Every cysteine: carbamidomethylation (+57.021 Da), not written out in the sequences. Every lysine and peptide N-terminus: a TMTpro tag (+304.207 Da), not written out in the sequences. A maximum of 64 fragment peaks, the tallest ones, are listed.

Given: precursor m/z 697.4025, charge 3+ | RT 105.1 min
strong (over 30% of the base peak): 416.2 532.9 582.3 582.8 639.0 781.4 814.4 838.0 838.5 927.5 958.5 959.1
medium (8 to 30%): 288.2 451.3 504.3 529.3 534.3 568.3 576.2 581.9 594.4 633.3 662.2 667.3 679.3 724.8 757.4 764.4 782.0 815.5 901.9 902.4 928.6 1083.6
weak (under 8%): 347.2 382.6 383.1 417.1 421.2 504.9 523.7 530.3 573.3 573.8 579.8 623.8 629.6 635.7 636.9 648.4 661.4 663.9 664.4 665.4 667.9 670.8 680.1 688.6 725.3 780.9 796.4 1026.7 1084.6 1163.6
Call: AAFVAGDAGVLGDLLQIR (prob. 0.99)
Elemental formula: C88[13C]7H157N23[15N]2O27 | Mass error: +0.0 ppm | Cleavages seen: 12 of 17 | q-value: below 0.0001 | Observed mass: 2089.186 Da | Stretches of unproven order: A1-F3, V4-A5, G6-A8
Interpreted peaks: 288.2 is y2, 416.2 is y3, 417.1 is y3 iso1, 504.3 is b8++, 529.3 is y4, 530.3 is y4 iso1, 532.9 is b9++, 573.3 is b10-H2O++, 576.2 is b3-H2O, 582.3 is b10++, 594.4 is b3, 639.0 is b11++, 663.9 is y13++, 667.3 is b12++, 724.8 is b13++, 757.4 is y6, 764.4 is b5, 781.4 is b14++, 796.4 is y7-H2O, 814.4 is y7, 815.5 is y7 iso1, 838.0 is b15++, 902.4 is b16++, 927.5 is y8, 928.6 is y8 iso1, 958.5 is b17++, 1026.7 is y9, 1083.6 is y10, 1084.6 is y10 iso1, 1163.6 is b10

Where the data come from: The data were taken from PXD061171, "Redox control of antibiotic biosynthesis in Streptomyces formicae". Source species: Streptomyces formicae. Sample details: material: whole-cell biomass; medium: SFM agar; time: 5 days growth. Digestion protease: trypsin. Acquisition details: instrument Orbitrap Eclipse, fragmentation CID. Fragment masses are of low resolution, good to about 0.5 m/z.